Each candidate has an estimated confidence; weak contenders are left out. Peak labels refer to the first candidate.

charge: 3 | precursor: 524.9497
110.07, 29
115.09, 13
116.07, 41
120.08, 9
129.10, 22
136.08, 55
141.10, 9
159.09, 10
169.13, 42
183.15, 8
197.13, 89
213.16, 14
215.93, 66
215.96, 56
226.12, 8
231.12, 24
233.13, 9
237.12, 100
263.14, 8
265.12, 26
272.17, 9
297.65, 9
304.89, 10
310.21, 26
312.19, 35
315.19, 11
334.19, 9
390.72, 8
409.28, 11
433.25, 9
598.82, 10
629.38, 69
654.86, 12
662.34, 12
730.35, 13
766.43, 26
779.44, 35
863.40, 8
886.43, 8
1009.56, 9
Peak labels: imm. H (110.07), imm. F (120.08), imm. Y (136.08), imm. W (159.09), a2 (237.12), y2 (263.14), b2 (265.12), y5²⁺ (315.19), y5 (629.38), y10²⁺ (654.86), y6 (766.43), y8 (1009.56)
Candidate peptides: {"TYLWDKHPIRPF": "probable, 90%"}
Molecular formula: C77H109N19O17
Error: +1.5 ppm
Share of listed intensity explained: 37%
Bond coverage: 5 of 11
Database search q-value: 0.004
Source protein: Myofilin (HERILL_LOCUS15006, A0A7R8V4S6)
Location: 330-341
Residues whose order the peaks leave open: T1-Y2, L3-W4, D5-K6, P8-R10, P11-F12

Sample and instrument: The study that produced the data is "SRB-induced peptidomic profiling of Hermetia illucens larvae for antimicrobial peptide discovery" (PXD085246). Derived from Hermetia illucens. The study looks for antimicrobial peptides that black soldier fly larvae make when challenged with the sulfate-reducing bacterium Desulfovibrio vulgaris. Fifth-instar larvae injected with D. vulgaris were compared with untreated control larvae by peptidomics, and upregulated peptides were screened as antimicrobial candidates. Recorded for this sample: material: whole larvae; time: fifth-instar larvae, 24 h after challenge; treatment: untreated control; extract: 8 M urea lysate, ultrafiltration filtrate (peptides). Note that the peptides were measured with no protease digestion. Acquisition: HCD on Q Exactive HF-X.